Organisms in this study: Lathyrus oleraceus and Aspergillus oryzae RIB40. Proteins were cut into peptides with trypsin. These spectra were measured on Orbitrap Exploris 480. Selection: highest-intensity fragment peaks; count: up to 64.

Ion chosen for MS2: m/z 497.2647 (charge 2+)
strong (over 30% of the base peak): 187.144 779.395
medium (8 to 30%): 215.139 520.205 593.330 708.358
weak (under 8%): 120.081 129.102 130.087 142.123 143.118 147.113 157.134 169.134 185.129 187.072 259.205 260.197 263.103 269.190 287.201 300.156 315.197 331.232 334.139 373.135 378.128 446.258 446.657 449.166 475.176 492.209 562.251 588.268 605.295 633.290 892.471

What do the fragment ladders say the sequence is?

Precursor m/z = 497.2647, charge = 2+, neutral mass = 992.515 Da.

Starting from water plus a proton (19.018), the y series reads from the C-terminus:
y1 147.113: +128.095 = K
y2 260.197: +113.084 = L/I
y3 331.232: +71.035 = A
y4 446.258: +115.026 = D
y5 593.330: +147.072 = F
y6 708.358: +115.028 = D
y7 779.395: +71.037 = A
y8 892.471: +113.076 = L/I
Subtracting the last y ion from MH+: 101.05 = T

Record: peptide TLADFDALK, matched; mass 992.518 Da, calculated. Note that the steps do not separate L from I.

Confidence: 99%
What each peak is: a2+ (187.14); y7+ (779.40); b2+ (215.14); y6+ (708.36); y5+ (593.33); y2+ (260.20); y3+ (331.23); internal-ADFD (449.17); F immonium (120.08); y1+ (147.11); y8+ (892.47); internal-ADF (334.14); y1-H2O+ (129.10); internal-DFD (378.13); y4+ (446.26); y1-NH3+ (130.09); internal-LA-CO (157.13); internal-DF (263.10); internal-LA (185.13); internal-LAD (300.16); internal-AD (187.07)